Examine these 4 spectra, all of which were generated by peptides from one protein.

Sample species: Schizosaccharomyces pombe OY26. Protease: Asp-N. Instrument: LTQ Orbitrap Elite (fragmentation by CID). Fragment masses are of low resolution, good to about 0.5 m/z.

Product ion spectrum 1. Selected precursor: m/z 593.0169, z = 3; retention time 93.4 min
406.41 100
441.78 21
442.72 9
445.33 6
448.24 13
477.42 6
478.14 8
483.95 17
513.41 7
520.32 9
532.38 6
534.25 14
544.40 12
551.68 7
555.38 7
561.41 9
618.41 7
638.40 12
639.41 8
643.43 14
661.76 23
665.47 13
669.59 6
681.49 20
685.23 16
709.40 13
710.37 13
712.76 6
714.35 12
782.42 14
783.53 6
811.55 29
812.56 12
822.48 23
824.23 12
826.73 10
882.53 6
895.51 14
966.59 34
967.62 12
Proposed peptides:
1. AVGNVNNIIAPAVVKANL - 99%
Fragment annotation: 406.41 is y8++ | 441.78 is y9++ | 445.33 is y4+ | 448.24 is b9++ | 483.95 is b10++ | 532.38 is b11++ | 544.40 is y5+ | 555.38 is b6+ | 643.43 is y6+ | 714.35 is y7+ | 782.42 is b8+ | 783.53 is b8+ iso1 | 811.55 is y8+ | 812.56 is y8+ iso1 | 882.53 is y9+ | 895.51 is b9+ | 966.59 is b10+ | 967.62 is b10+ iso1

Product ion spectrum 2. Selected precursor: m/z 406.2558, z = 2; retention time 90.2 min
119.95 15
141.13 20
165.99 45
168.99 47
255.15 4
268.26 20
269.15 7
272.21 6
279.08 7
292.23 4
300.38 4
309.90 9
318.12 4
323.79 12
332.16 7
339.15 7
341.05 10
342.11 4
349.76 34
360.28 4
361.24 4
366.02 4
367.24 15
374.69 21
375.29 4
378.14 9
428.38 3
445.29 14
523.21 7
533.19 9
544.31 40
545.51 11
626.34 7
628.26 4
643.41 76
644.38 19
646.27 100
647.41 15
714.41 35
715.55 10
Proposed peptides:
1. PAVVKANL - 99%
Fragment annotation: 141.13 is a2+ | 168.99 is b2+ | 268.26 is b3+ | 339.15 is a4+ | 367.24 is b4+ | 445.29 is y4+ | 544.31 is y5+ | 545.51 is y5+ iso1 | 626.34 is y6-NH3+ | 643.41 is y6+ | 644.38 is y6+ iso1 | 714.41 is y7+ | 715.55 is y7+ iso1

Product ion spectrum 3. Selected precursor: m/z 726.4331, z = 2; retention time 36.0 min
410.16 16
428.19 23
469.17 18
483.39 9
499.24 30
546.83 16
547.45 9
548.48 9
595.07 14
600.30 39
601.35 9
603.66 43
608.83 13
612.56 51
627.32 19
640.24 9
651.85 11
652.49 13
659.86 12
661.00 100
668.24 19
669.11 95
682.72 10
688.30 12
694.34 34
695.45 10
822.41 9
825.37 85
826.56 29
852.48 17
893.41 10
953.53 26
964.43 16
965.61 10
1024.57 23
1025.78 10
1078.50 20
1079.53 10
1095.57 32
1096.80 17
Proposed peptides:
1. DIKAAKPKPENKL - 99%
Fragment annotation: 410.16 is b4-H2O+ | 428.19 is b4+ | 499.24 is b5+ | 600.30 is y5+ | 601.35 is y5+ iso1 | 612.56 is y11++ | 627.32 is b6+ | 661.00 is b12++ | 669.11 is y12++ | 825.37 is y7+ | 826.56 is y7+ iso1 | 852.48 is b8+ | 953.53 is y8+ | 1024.57 is y9+ | 1078.50 is b10+ | 1079.53 is b10+ iso1 | 1095.57 is y10+

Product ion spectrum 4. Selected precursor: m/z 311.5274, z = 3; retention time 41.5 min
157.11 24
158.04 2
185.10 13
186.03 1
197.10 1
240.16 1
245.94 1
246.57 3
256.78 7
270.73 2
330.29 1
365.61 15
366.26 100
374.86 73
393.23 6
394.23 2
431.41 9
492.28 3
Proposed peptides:
1. AIQKVFAR - 99%
Fragment annotation: 157.11 is a2+ or y1-H2O+ | 185.10 is b2+ | 246.57 is y4++ | 374.86 is y6++ | 393.23 is y3+ | 394.23 is y3+ iso1 | 431.41 is y7++ | 492.28 is y4+

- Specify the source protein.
  Enolase 1-1 (eno101, P40370).

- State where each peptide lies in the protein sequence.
  AIQKVFAR (2-9), AVGNVNNIIAPAVVKANL (65-82), PAVVKANL (75-82), DIKAAKPKPENKL (261-273).

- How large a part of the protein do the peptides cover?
  They account for 39 of the protein's 439 residues (9%).